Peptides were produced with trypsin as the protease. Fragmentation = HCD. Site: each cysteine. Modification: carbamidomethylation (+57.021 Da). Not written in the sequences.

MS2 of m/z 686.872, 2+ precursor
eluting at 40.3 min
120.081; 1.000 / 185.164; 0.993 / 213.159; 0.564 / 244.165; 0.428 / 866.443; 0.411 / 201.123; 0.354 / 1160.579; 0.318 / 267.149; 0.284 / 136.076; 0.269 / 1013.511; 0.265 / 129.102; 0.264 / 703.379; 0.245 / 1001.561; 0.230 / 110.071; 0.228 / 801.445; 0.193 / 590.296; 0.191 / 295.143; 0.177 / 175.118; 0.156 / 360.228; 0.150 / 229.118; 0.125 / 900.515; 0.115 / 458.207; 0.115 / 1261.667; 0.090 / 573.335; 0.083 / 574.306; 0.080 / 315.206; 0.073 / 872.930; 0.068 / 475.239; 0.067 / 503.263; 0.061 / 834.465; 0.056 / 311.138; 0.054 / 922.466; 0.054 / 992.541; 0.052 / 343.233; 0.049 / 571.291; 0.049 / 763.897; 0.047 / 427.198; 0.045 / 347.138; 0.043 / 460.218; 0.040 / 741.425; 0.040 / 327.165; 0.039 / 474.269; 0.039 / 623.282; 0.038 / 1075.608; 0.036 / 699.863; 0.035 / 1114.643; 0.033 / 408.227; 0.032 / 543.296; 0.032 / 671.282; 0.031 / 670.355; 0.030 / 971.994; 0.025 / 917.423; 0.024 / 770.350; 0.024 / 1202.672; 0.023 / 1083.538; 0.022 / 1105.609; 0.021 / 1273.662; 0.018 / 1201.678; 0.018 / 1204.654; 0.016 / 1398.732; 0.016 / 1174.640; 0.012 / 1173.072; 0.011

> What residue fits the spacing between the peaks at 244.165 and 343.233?
The match is valine (V): gap 99.068, residue mass 99.068.

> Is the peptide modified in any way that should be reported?
No, there is none to report.

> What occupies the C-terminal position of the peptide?
The residue is lysine (K).

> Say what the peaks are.
- imm F, 120.081
- a2, 185.164
- b2, 213.159
- y2, 244.165
- y7, 866.443
- internal-LS, 201.123
- y9, 1160.579
- internal-FF-28, 267.149
- imm Y, 136.076
- y8, 1013.511
- y1-18, 129.102
- y6, 703.379
- y5, 590.296
- internal-FF, 295.143
- b3, 360.228
- internal-FFY, 458.207
- y4, 503.263
- internal-FY, 311.138
- y3, 343.233
- internal-IFFY, 571.291
- internal-SCV, 347.138
- internal-LSCV, 460.218
- internal-IFF, 408.227
- b5, 670.355
- y10, 1273.662

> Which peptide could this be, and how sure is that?
VIFFYLSCVPK
Conf.: very strong, 99%

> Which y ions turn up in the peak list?
y2, y3, y4, y5, y6, y7, y8, y9 and y10.

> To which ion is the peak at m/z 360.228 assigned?
m/z 360.228 is b3: the first 3 residues (VIF), charge 1+.